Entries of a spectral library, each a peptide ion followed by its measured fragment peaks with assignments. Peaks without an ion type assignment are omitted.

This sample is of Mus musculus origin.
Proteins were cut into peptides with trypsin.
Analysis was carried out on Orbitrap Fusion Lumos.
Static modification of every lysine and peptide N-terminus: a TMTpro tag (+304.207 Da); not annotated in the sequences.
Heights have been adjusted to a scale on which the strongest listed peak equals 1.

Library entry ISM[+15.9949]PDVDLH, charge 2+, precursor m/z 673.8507
```text
110.071; 0.34 (immonium H)
156.077; 1.00 (y1)
213.087; 0.14 (int. PD)
251.150; 0.08 (y2-18)
269.160; 0.25 (y2)
305.214; 0.08 (whole tag)
312.155; 0.04 (int. PDV)
384.187; 0.08 (y3)
390.303; 0.12 (a1)
418.298; 0.29 (b1)
427.182; 0.19 (int. PDVD)
477.335; 0.03 (a2)
483.256; 0.05 (y4)
487.320; 0.06 (b2-18)
505.330; 0.20 (b2)
540.266; 0.02 (int. PDVDL)
588.367; 0.18 (b3-64)
634.354; 0.08 (b3-18)
652.365; 0.26 (b3)
695.336; 0.07 (y6)
800.446; 0.21 (b5-64)
864.443; 0.09 (b5)
865.407; 0.04 (y8-64)
899.513; 0.04 (b6-64)
963.512; 0.02 (b6)
1014.541; 0.38 (b7-64)
1078.539; 0.11 (b7)
1191.616; 0.02 (b8)
```
Confidence: very high, 99%

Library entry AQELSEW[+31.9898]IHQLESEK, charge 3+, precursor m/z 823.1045
```text
110.071; 0.99 (immonium H)
266.125; 0.24 (int. HQ)
305.214; 0.56 (whole tag)
376.251; 0.34 (b1)
451.319; 1.00 (y1)
504.311; 0.20 (b2)
580.364; 0.21 (y2)
633.352; 0.46 (b3)
667.394; 0.54 (y3)
746.436; 0.50 (b4)
909.520; 0.57 (y5)
962.511; 0.29 (b6)
1037.578; 0.38 (y6)
1174.639; 0.32 (y7)
1180.578; 0.72 (b7)
1293.659; 0.39 (b8)
1558.782; 0.26 (b10)
```
Confidence: high, 90%

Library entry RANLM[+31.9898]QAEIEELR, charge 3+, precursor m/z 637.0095
```text
158.092; 0.09 (y1-17)
175.119; 0.50 (y1)
271.176; 0.11 (y2-17)
288.203; 1.00 (y2)
305.214; 0.09 (whole tag)
417.245; 0.21 (y3)
461.758; 0.10 (b5(2+))
546.287; 0.13 (y4)
561.305; 0.15 (b7(2+))
629.369; 0.25 (b3-17)
659.371; 0.30 (y5)
742.453; 0.13 (b4-17)
788.412; 0.17 (y6)
859.452; 0.27 (y7)
970.486; 0.15 (y8-17)
987.508; 0.12 (y8)
1050.567; 0.18 (b6)
1150.540; 0.17 (y9)
1222.652; 0.11 (a8)
1250.646; 0.91 (b8)
1263.627; 0.08 (y10)
1363.730; 0.29 (b9)
1377.661; 0.09 (y11)
1448.703; 0.16 (y12)
1492.775; 0.43 (b10)
1593.819; 0.09 (a11)
1621.813; 0.44 (b11)
```
Confidence: high, 90%